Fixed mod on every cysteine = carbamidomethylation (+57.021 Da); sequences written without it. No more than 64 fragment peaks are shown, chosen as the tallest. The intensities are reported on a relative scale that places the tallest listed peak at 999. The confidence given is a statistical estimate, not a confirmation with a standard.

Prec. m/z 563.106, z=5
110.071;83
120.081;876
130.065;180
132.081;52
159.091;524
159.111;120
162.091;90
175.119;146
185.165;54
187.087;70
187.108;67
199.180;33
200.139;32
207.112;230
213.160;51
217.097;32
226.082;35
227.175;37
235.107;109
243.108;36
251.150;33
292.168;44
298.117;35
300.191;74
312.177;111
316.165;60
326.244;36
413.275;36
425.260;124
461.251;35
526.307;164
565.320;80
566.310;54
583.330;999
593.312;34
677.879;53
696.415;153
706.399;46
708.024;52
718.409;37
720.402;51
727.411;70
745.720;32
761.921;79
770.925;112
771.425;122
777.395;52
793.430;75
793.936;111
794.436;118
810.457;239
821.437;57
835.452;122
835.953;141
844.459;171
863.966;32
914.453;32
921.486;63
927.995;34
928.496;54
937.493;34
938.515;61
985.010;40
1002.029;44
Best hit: FSVLLLHGIRFSSETWQNLGTLHR (90%)
PTMs: none; Formula: C129H199N37O34; Cleavages seen: 11 of 23; Protein match: Putative protein-lysine deacylase ABHD14B (ABHD14B, Q96IU4); Organism: Homo sapiens; Measured neutral mass: 2810.494 Da; Residues whose order the peaks leave open: F1-S2, V3-E14
Explained peaks: 110.071 immonium H | 120.081 immonium F | 159.091 immonium W | 159.111 internal SV-CO | 175.119 y1 | 185.165 internal VL-CO | 187.108 internal SV | 199.180 internal LL-CO | 207.112 a2 | 213.160 internal VL | 217.097 b2-H2O | 227.175 internal LL | 235.107 b2 | 243.108 internal QN | 251.150 internal LH | 292.168 y5++ | 300.191 internal SVL | 312.177 y2 | 316.165 b3-H2O | 326.244 internal VLL | 413.275 internal SVLL | 425.260 y3 | 461.251 y8-NH3++ | 526.307 y4 | 565.320 y5-H2O | 583.330 y5 | 696.415 y6 | 793.430 y7-NH3 | 793.936 b14++ | 794.436 b14++ 13C | 810.457 y7 | 835.452 b15-H2O++ | 835.953 b15-NH3++ | 844.459 b15++ | 921.486 y8-NH3 | 928.496 b16-H2O++ | 937.493 b16++ | 938.515 y8

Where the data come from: The sample is from Homo sapiens. Digestion protease: trypsin. Precursor fragmentation: HCD.